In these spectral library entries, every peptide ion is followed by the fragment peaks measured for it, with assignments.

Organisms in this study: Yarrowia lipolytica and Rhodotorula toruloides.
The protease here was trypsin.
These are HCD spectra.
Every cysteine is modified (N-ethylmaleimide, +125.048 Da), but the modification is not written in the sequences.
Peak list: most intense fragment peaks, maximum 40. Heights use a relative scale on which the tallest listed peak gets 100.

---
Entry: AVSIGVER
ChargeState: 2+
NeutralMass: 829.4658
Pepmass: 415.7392
mz_values: [660.365,143.117,460.250,171.111,173.127,573.334,258.143,175.118,240.133,201.122,287.134,670.350,325.222,385.212,643.340,403.228,304.160,642.355,443.224,353.216,759.431,312.176,120.080,143.136,269.123,187.106,371.210,406.732,143.130]
intensity_values: [100,56,43,18,13,12,8,7,6,3,3,2,2,2,2,2,2,2,2,2,1,1,1,1,1,1,1,1,1]
annotation: ["y6","a2","y4","b2","int(SI-CO)","y5","b3","y1","b3-H2O","int(SI)","y2-NH3",null,null,"y3-H2O","y6-NH3","y3","y2","y6-H2O","y4-NH3","b4-H2O","y7",null,null,null,null,"int(VS)","y7-H2O^2","p-H2O^2",null]
Reliability: 85%
Not ruled out: AVSLGVER	10%

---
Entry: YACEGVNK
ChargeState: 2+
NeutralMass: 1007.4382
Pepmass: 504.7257
mz_values: [774.342,136.075,845.379,207.112,235.107,417.245,261.155,546.288,387.676,201.069,129.102,731.371,415.127,278.153,358.106,226.118,147.112,463.163,244.129,545.294,528.278,244.165,486.200,259.074,514.197,147.044,757.315,178.317,195.076,119.049,315.203,330.111,423.194,360.224,130.086,159.091,300.101,243.144,496.214,628.236]
intensity_values: [100,83,63,61,30,16,14,13,10,8,6,6,5,4,4,4,4,3,3,3,3,3,3,2,2,2,2,2,2,2,2,2,2,2,2,2,2,2,1,1]
annotation: ["y6","immonium Y","y7","a2","b2","y4","y2","y5","y6^2",null,"y1-H2O",null,"int(CEG)",null,"int(CE)",null,"y1","b3","y2-NH3",null,"y5-H2O",null,null,null,"int(CEGV)",null,"y6-NH3",null,null,null,null,"int(CE-CO)","y7^2","y3","y1-NH3",null,"int(AC)","y2-H2O","p-NH3^2",null]
Reliability: 99%